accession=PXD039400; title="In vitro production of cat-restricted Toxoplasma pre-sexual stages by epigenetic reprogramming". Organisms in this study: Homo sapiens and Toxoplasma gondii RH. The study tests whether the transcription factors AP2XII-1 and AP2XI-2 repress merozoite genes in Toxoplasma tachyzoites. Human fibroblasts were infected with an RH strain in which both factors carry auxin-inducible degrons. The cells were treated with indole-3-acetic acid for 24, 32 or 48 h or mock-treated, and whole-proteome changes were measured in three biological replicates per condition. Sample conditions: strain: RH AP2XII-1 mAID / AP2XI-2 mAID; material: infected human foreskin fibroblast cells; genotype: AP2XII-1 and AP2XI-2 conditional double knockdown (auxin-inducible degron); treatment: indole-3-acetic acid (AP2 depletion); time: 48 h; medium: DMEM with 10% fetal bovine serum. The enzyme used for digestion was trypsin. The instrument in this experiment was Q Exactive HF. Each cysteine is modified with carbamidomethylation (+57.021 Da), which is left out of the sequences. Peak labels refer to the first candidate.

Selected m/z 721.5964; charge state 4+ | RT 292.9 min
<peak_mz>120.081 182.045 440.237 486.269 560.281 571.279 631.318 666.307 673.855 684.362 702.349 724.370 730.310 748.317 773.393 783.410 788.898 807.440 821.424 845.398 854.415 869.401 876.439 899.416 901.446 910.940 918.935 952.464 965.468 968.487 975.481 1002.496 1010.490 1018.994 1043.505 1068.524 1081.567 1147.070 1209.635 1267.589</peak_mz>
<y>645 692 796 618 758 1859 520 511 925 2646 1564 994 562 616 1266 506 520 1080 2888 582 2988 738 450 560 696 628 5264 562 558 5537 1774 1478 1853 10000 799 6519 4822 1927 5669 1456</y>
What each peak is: 120.081 [immonium F] | 440.237 [y3] | 571.279 [y4] | 673.855 [y10^2] | 684.362 [y5] | 724.370 [y11^2] | 730.310 [b7-H2O] | 748.317 [b7] | 788.898 [y12^2] | 821.424 [y6] | 845.398 [y13-H2O^2] | 854.415 [y13^2] | 918.935 [y14^2] | 968.487 [y7] | 975.481 [y15^2] | 1010.490 [y16-NH3^2] | 1018.994 [y16^2] | 1068.524 [y17^2] | 1081.567 [y8] | 1209.635 [y9]
Top hit: DM(+15.99)TDLGVVSLEMETHQIFHLMHQR
Match confidence: 99%
Precursor mass error: +1.8 ppm
Bond coverage: 15 of 23
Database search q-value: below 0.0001
Protein: Phosphorylase family protein (BN1205_094720, A0A0F7V4E5)
Observed mass: 2882.356 Da
Another precursor seems to contribute: EALLGSPAAAAAAAGISSAADAAAQAAAAGEAGR, charge 4, m/z 720.87; its peaks: 560.281 [y6] | 631.318 [y7] | 702.349 [y8] | 773.393 [y9] | 901.446 [y10]